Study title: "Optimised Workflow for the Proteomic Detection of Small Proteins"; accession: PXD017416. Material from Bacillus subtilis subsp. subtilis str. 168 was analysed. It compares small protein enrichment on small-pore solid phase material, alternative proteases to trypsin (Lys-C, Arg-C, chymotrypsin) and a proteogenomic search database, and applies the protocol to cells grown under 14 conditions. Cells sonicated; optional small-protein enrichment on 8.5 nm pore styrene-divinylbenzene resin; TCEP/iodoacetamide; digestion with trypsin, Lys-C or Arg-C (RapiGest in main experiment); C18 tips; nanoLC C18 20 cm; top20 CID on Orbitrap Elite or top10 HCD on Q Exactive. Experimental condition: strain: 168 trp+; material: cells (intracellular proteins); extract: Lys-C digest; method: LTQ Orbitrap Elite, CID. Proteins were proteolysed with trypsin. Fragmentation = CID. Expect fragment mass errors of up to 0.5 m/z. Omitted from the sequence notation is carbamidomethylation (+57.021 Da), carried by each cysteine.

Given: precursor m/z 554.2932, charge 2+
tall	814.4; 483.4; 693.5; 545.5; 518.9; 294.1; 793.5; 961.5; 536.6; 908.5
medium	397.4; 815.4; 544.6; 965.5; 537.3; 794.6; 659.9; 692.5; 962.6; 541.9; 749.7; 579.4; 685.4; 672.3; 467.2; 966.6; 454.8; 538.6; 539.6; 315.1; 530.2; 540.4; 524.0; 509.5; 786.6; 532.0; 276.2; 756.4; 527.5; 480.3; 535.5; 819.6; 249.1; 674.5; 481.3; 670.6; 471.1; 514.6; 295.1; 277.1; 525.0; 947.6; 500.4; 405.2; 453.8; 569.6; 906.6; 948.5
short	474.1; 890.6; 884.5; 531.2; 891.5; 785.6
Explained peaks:
ion	m/z
b8	814.4
y8(2+)	483.4
prec-18(2+)	545.5
y9(2+)	518.9
y2	294.1
y6	793.5
b9	961.5
y7	908.5
y6(2+)	397.4
b8 13C	815.4
y8	965.5
y6 13C	794.6
y5	692.5
b9 13C	962.6
y4	579.4
b7	685.4
y8 13C	966.6
y7(2+)	454.8
b4	315.1
y2-18	276.2
y5-18	674.5
y8-18	947.6
y3-18	405.2
y7-18	890.6
ID: AAGDTLREFK
Probability correct: 99%
Modified residues: none | Molecular formula: C48H78N14O16 | Precursor error: -0.2 ppm | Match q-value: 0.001 | Species: Bacillus subtilis | Residues whose order the peaks leave open: none